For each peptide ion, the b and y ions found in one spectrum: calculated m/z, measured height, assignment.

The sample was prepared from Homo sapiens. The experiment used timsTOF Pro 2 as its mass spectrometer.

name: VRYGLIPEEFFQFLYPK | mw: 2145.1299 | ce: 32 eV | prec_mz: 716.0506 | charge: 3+
M/Z | Relative | label
702.430 | 1.00 | b6
722.861 | 0.58 | y11^2+
407.229 | 0.57 | y3
813.919 | 0.55 | b13^2+
589.346 | 0.52 | b5
795.440 | 0.48 | y6
471.758 | 0.42 | y7^2+
244.166 | 0.42 | y2
667.381 | 0.41 | y5
942.508 | 0.40 | y7
676.356 | 0.40 | b11^2+
870.461 | 0.38 | b14^2+
1057.568 | 0.35 | b9
1347.662 | 0.33 | y10
464.766 | 0.32 | b8^2+
520.313 | 0.29 | y4
1204.636 | 0.28 | b10
779.403 | 0.26 | y12^2+
529.287 | 0.25 | b9^2+
1351.704 | 0.25 | b11
740.385 | 0.24 | b12^2+
951.993 | 0.23 | b15^2+
1089.577 | 0.22 | y8
602.822 | 0.21 | b10^2+
928.525 | 0.16 | b8
1218.619 | 0.12 | y9
END

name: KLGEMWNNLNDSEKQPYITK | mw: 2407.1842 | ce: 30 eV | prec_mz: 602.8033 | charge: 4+
M/Z | Relative | label
621.361 | 1.00 | y5
559.291 | 0.97 | b5
373.189 | 0.96 | b6^2+
661.833 | 0.82 | y11^2+
428.250 | 0.73 | b4
600.795 | 0.61 | b10^2+
248.160 | 0.58 | y2
311.184 | 0.58 | y5^2+
832.418 | 0.55 | y14^2+
604.812 | 0.51 | y10^2+
718.375 | 0.50 | y12^2+
547.298 | 0.48 | y9^2+
973.456 | 0.48 | b8
487.232 | 0.46 | b8^2+
859.413 | 0.45 | b7
524.308 | 0.41 | y4
775.396 | 0.34 | y13^2+
766.346 | 0.33 | b13^2+
749.419 | 0.31 | y6
1322.659 | 0.30 | y11
745.370 | 0.29 | b6
1093.589 | 0.24 | y9
877.514 | 0.23 | y7
894.423 | 0.17 | b15^2+
1086.540 | 0.17 | b9
1006.557 | 0.16 | y8
1208.616 | 0.10 | y10
END

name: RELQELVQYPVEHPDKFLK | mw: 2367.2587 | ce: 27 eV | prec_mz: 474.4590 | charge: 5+
M/Z | Relative | label
605.335 | 1.00 | y10^2+
535.360 | 0.70 | y4
399.235 | 0.60 | b3
527.294 | 0.58 | b4
747.440 | 0.55 | y6
868.489 | 0.51 | b7
742.891 | 0.49 | b12^2+
1209.663 | 0.47 | y10
1013.541 | 0.46 | y8
769.420 | 0.43 | b6
921.493 | 0.39 | y15^2+
996.547 | 0.38 | b8
884.499 | 0.38 | y7
286.151 | 0.34 | b2
650.387 | 0.34 | y5
656.336 | 0.33 | b5
1112.610 | 0.31 | y9
407.265 | 0.31 | y3
811.420 | 0.19 | b13^2+
981.508 | 0.14 | b16^2+
END

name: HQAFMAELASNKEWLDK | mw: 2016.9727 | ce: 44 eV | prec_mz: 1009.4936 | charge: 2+
M/Z | Relative | label
266.125 | 1.00 | b2
1332.679 | 0.95 | y11
375.224 | 0.76 | y3
561.303 | 0.71 | y4
686.308 | 0.70 | b6
690.346 | 0.69 | y5
484.230 | 0.60 | b4
615.271 | 0.58 | b5
932.484 | 0.55 | y7
1534.757 | 0.52 | y13
1019.516 | 0.51 | y8
928.435 | 0.45 | b8
815.350 | 0.42 | b7
1090.553 | 0.33 | y9
999.472 | 0.26 | b9
1086.504 | 0.20 | b10
END

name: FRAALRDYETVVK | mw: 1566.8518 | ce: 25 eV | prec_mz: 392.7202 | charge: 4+
M/Z | Relative | label
561.788 | 1.00 | b9^2+
415.735 | 0.80 | b7^2+
246.181 | 0.67 | y2
304.177 | 0.58 | b2
559.335 | 0.55 | b5
612.312 | 0.52 | b10^2+
345.250 | 0.42 | y3
446.297 | 0.40 | y4
446.251 | 0.23 | b4
END

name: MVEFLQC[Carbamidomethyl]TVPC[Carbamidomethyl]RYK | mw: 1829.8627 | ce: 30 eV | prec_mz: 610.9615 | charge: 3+
M/Z | Relative | label
662.829 | 1.00 | y10^2+
466.277 | 0.96 | y3
800.884 | 0.94 | y12^2+
606.287 | 0.88 | y9^2+
360.159 | 0.86 | b3
231.116 | 0.82 | b2
822.429 | 0.80 | y6
736.363 | 0.77 | y11^2+
923.477 | 0.64 | y7
723.361 | 0.63 | y5
908.400 | 0.61 | b7
1211.566 | 0.54 | y9
620.311 | 0.52 | b5
850.418 | 0.43 | y13^2+
END

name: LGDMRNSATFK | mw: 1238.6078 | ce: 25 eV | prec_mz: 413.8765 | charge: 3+
M/Z | Relative | label
563.769 | 1.00 | y10^2+
477.745 | 0.43 | y8^2+
294.181 | 0.30 | y2
535.258 | 0.26 | y9^2+
395.229 | 0.26 | y3
553.298 | 0.18 | y5
417.180 | 0.15 | b4
954.483 | 0.14 | y8
END

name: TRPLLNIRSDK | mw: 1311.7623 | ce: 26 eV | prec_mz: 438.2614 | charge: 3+
M/Z | Relative | label
583.836 | 1.00 | b10^2+
468.293 | 0.75 | b4
291.192 | 0.45 | b5^2+
258.156 | 0.41 | b2
482.806 | 0.40 | b8^2+
366.704 | 0.39 | y6^2+
505.273 | 0.38 | y4
732.400 | 0.38 | y6
618.357 | 0.32 | y5
348.214 | 0.31 | b6^2+
528.314 | 0.29 | y9^2+
262.140 | 0.28 | y2
695.420 | 0.26 | b6
958.568 | 0.25 | y8
355.209 | 0.23 | b3
349.172 | 0.23 | y3
808.504 | 0.22 | b7
309.682 | 0.19 | y5^2+
845.484 | 0.13 | y7
581.377 | 0.07 | b5
END

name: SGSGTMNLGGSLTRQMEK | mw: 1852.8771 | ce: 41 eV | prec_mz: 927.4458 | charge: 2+
M/Z | Relative | label
276.155 | 1.00 | y2
521.202 | 0.85 | b6
748.329 | 0.81 | b8
992.519 | 0.62 | y8
805.351 | 0.52 | b9
1219.646 | 0.46 | y11
1464.730 | 0.46 | y13
1049.541 | 0.42 | y9
END

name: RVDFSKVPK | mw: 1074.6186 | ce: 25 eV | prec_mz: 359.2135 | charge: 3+
M/Z | Relative | label
371.204 | 1.00 | b3
244.166 | 0.47 | y2
471.329 | 0.46 | y4
605.304 | 0.37 | b5
518.272 | 0.36 | b4
343.234 | 0.33 | y3
416.737 | 0.33 | b7^2+
733.399 | 0.29 | b6
465.264 | 0.28 | b8^2+
832.468 | 0.24 | b7
256.177 | 0.21 | b2
558.361 | 0.20 | y5
353.218 | 0.08 | y6^2+
END

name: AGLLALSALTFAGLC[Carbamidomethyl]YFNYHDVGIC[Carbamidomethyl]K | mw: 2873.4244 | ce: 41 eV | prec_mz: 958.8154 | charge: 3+
M/Z | Relative | label
1168.546 | 1.00 | y20^2+
788.340 | 0.86 | y12^2+
426.271 | 0.84 | b5
355.234 | 0.76 | b4
873.392 | 0.72 | y14^2+
982.445 | 0.72 | y16^2+
626.387 | 0.71 | b7
1032.969 | 0.70 | y17^2+
810.508 | 0.68 | b9
242.150 | 0.63 | b3
1125.030 | 0.63 | y19^2+
828.403 | 0.61 | y7
539.355 | 0.57 | b6
1089.511 | 0.56 | y18^2+
1260.606 | 0.53 | y22^2+
477.249 | 0.50 | y4
576.317 | 0.50 | y5
844.882 | 0.47 | y13^2+
1415.641 | 0.47 | y11
1575.672 | 0.44 | y12
908.911 | 0.43 | y15^2+
1373.690 | 0.43 | y24^2+
496.237 | 0.43 | y8^2+
1225.088 | 0.43 | y21^2+
691.344 | 0.42 | y6
1105.510 | 0.35 | y9
553.258 | 0.32 | y9^2+
697.424 | 0.22 | b8
911.556 | 0.21 | b10
1284.651 | 0.19 | b24^2+
END

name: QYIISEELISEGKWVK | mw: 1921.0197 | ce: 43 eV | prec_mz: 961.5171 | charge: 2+
M/Z | Relative | label
405.213 | 1.00 | b3
518.297 | 0.87 | b4
833.452 | 0.85 | y7
292.129 | 0.75 | b2
246.181 | 0.71 | y2
1059.620 | 0.69 | y9
734.372 | 0.63 | b6
976.499 | 0.59 | b8
946.536 | 0.55 | y8
432.261 | 0.49 | y3
1089.583 | 0.45 | b9
1490.774 | 0.38 | b13
746.420 | 0.34 | y6
1188.662 | 0.34 | y10
605.329 | 0.32 | b5
1362.679 | 0.31 | b12
1630.905 | 0.28 | y14
617.377 | 0.25 | y5
1517.821 | 0.22 | y13
1305.657 | 0.21 | b11
863.415 | 0.20 | b7
1317.705 | 0.14 | y11
1404.737 | 0.12 | y12
END

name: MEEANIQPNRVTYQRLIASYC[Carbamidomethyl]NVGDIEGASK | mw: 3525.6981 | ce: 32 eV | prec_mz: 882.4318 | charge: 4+
M/Z | Relative | label
1064.552 | 1.00 | b18^2+
776.378 | 0.86 | y8
491.246 | 0.66 | y5
495.249 | 0.59 | y10^2+
390.133 | 0.51 | b3
1149.521 | 0.51 | y11
641.814 | 0.47 | b11^2+
261.090 | 0.46 | b2
1189.600 | 0.45 | b20^2+
719.357 | 0.43 | y7
362.203 | 0.39 | y4
604.330 | 0.32 | y6
875.447 | 0.30 | y9
1326.636 | 0.28 | b22^2+
816.356 | 0.26 | b7
688.297 | 0.25 | b6
461.170 | 0.23 | b4
1376.171 | 0.23 | b23^2+
575.213 | 0.14 | b5
989.490 | 0.13 | y10
575.264 | 0.04 | y11^2+
END

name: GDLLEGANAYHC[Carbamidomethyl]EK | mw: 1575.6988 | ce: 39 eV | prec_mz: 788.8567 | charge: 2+
M/Z | Relative | label
286.140 | 1.00 | b3
992.425 | 0.74 | y8
528.266 | 0.70 | b5
399.224 | 0.51 | b4
1049.447 | 0.44 | y9
585.288 | 0.43 | b6
436.186 | 0.41 | y3
736.308 | 0.39 | y5
1141.527 | 0.37 | b11
921.388 | 0.36 | y7
1004.468 | 0.34 | b10
841.405 | 0.33 | b9
573.245 | 0.32 | y4
1291.574 | 0.31 | y11
1301.558 | 0.31 | b12
1178.490 | 0.30 | y10
276.155 | 0.28 | y2
656.325 | 0.28 | b7
807.345 | 0.24 | y6
END